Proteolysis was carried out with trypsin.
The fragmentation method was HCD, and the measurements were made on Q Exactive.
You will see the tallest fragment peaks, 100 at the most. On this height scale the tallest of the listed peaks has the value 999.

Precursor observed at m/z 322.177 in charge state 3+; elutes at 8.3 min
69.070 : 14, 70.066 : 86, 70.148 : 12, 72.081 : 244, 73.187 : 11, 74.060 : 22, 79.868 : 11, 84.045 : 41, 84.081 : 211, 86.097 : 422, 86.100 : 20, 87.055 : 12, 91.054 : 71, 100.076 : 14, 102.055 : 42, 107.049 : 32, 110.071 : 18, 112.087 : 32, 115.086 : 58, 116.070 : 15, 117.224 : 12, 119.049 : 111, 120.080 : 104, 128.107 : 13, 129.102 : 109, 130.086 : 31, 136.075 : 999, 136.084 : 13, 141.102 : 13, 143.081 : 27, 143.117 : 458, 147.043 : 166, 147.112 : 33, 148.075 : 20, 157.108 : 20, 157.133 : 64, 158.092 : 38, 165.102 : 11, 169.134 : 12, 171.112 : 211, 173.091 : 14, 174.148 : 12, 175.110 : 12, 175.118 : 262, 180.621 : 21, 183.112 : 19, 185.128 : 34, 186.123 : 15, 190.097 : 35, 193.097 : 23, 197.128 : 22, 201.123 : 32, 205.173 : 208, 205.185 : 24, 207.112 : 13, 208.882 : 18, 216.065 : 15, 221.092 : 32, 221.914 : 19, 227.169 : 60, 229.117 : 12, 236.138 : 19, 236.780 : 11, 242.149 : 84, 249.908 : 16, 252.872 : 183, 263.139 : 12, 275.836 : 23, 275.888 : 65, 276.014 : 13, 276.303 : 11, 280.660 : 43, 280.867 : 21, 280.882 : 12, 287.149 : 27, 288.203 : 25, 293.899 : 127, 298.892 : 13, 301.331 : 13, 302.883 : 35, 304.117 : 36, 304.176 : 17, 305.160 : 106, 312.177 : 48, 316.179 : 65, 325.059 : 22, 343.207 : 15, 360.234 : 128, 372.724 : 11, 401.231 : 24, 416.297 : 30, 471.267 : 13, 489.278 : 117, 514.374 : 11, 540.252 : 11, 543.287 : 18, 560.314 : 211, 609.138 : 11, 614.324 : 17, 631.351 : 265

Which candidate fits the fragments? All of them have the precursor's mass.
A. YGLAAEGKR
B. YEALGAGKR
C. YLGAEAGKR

It is A, YGLAAEGKR.

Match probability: 0.99
Explained peaks: 84.05 immonium E-H2O, 84.08 immonium K-NH3, 86.10 immonium L/I, 102.06 immonium E, 112.09 immonium R-NH3, 115.09 int(AA-CO), 136.08 immonium Y, 143.08 int(AA), 143.12 int(GL-CO), 157.11 y1-H2O+, 157.13 int(LA-CO), 158.09 y1-NH3+, 171.11 int(GL), 175.12 y1+, 180.62 y3++, 185.13 int(LA), 186.12 int(GK), 193.10 a2+, 221.09 b2+, 236.14 y4-H2O++, 242.15 int(GLA), 280.66 y5++, 316.18 y6++, 343.21 y3-NH3+, 360.23 y3+, 372.72 y7++, 401.23 y8++, 471.27 y4-H2O+, 489.28 y4+, 543.29 y5-NH3+, 560.31 y5+, 614.32 y6-NH3+, 631.35 y6+